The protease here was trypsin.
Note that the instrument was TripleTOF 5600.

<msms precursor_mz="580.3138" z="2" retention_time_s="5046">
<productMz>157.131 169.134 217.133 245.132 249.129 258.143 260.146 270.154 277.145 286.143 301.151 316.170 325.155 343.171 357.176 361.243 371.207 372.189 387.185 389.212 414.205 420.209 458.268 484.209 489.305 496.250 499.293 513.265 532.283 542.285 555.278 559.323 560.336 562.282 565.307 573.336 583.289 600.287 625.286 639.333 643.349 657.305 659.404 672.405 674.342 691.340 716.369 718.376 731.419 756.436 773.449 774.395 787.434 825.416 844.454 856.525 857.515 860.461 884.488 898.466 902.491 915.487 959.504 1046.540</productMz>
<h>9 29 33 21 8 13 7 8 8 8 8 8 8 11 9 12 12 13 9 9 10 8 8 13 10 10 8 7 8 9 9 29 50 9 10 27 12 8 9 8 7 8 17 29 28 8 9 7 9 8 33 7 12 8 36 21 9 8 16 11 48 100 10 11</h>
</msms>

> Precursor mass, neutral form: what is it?
Neutral mass: 1158.613 Da; formula: (m/z − 1.00728) × 2.

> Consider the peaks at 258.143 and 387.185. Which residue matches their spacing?
A gap of 129.042 fits glutamate (E), residue mass 129.043.

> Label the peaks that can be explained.
361.243 -> y3, 489.305 -> y4, 560.336 -> y5, 659.404 -> y6, 773.449 -> y7, 902.491 -> y8, 258.143 -> b3, 387.185 -> b4, 301.151 -> internal AQT, 357.176 -> internal IEN

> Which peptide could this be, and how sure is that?
SGIENVAQTLK
Probability correct: 90%